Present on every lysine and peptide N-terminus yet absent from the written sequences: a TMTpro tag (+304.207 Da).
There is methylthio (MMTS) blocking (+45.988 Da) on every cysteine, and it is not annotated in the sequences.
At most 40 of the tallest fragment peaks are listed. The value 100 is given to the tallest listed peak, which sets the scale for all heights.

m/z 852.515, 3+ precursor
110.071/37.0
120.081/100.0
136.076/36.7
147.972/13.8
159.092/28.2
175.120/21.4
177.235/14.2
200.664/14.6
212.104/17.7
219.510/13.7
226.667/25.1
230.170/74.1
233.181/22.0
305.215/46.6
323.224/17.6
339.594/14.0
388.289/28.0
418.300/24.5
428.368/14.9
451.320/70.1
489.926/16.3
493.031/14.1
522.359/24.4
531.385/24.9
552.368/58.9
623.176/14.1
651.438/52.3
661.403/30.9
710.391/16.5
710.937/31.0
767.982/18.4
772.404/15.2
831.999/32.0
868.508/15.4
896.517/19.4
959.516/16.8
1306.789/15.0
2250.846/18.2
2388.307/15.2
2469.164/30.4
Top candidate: LIKGDGEVLEEIVTK
Confidence in the match: confident
Alternatives: none close
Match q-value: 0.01
Protein: ADP-ribosylation factor-like protein 6-interacting protein 4 (ARL6IP4, Q66PJ3)
Taxon: Homo sapiens
Observed mass: 2554.523 Da
Peak assignments:
* 305.215 = whole tag
* 418.300 = b1
* 451.320 = y1
* 531.385 = b2
* 552.368 = y2
* 651.438 = y3
* 661.403 = b7^2+
* 710.937 = b8^2+
* 831.999 = b10^2+
* 896.517 = b11^2+

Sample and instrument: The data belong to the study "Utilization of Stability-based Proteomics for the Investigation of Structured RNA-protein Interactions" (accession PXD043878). The biological material was derived from Homo sapiens. Conditions of this sample: strain: LNCaP; material: nuclear lysate. For digestion, trypsin was used. Spectra from Orbitrap Exploris 480, fragmentation method HCD.